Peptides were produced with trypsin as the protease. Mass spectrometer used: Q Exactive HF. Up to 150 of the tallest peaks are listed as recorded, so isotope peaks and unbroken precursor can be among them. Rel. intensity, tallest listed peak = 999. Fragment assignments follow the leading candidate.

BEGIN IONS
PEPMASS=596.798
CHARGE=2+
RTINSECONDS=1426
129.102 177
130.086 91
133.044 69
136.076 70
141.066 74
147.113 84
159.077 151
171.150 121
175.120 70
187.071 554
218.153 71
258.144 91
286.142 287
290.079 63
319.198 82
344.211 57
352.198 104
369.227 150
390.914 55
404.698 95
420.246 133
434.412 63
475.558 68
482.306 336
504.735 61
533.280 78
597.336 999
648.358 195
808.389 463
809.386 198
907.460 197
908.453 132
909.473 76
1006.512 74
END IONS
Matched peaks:
ion	m/z
y1-H2O+	129.102
y1-NH3+	130.086
imm. C(cam)	133.044
y1+	147.113
a2+	159.077
b2+	187.071
y2+	218.153
a3+	258.144
b3+	286.142
internal C(cam)E	290.079
y3+	319.198
y7++	404.698
y4+	420.246
y6+	648.358
y7+	808.389
y7+ iso1	809.386
y8+	907.460
Possible peptides:
1. GEVVC(cam)EVTTAK | 0.99
Modified residues: carbamidomethylation on C5; Calculated monoisotopic mass: 1191.5805 Da; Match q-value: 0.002; Measured neutral mass: 1191.581 Da; Residues whose order the peaks leave open: G1-E2, E6-V7